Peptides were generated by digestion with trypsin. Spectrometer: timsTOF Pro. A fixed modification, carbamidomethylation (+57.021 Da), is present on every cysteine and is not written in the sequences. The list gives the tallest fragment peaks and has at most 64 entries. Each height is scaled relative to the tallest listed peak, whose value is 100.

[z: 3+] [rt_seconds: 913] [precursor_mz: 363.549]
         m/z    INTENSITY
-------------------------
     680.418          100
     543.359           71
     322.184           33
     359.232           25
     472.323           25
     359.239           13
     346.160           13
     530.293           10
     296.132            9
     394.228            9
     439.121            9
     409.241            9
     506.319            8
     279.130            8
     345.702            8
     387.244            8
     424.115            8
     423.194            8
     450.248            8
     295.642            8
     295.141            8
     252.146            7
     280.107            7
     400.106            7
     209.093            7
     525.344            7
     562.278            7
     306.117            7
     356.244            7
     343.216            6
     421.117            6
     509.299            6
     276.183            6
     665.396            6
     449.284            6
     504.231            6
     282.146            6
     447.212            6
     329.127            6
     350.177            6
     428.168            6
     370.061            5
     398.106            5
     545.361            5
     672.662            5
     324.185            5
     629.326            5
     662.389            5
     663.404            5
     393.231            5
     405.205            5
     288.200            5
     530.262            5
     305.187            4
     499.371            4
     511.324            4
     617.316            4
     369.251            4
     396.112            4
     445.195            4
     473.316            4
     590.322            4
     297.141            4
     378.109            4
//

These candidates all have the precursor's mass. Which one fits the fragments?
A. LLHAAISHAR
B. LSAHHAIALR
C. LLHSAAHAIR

Candidate B: LSAHHAIALR. Matched b and y ion counts: 0 for A, 7 for B and 2 for C.

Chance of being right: 99%
Identified fragments:
- y2 +LR, 288.200
- y3 +A, 359.239
- y4 +I, 472.323
- y5 +A, 543.359
- y6 +H, 680.418
- y7(2+) +H, 409.241
- b6, 617.316
- internal SAH, 296.132
- internal HAI, 322.184
- internal AHH, 346.160
- internal AIAL, 369.251